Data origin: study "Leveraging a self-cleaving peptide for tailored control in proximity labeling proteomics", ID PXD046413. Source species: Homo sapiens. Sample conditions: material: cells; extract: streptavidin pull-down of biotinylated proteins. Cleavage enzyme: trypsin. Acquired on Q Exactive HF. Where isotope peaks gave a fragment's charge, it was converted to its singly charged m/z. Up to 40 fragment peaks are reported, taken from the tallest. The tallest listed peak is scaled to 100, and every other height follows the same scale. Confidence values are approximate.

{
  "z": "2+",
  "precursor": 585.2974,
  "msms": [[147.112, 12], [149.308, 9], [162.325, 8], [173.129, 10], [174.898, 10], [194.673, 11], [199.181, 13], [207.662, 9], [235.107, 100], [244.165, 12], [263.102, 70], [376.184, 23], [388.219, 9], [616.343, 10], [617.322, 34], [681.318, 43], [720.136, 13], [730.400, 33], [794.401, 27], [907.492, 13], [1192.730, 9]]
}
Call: DFLITQM(ox)TGK
Confidence in the match: 0.90
Formula: C51H84N12O17S
Calculated monoisotopic mass: 1168.5798 Da
Error: +0.4 ppm
Matched intensity: 76%
Backbone bonds with an ion: 4 of 9
Peak labels: {"147.112": "y1", "235.107": "a2", "263.102": "b2", "376.184": "b3", "388.219": "y4-CH4SO", "617.322": "y6-CH4SO", "681.318": "y6", "730.400": "y7-CH4SO", "794.401": "y7", "907.492": "y8"}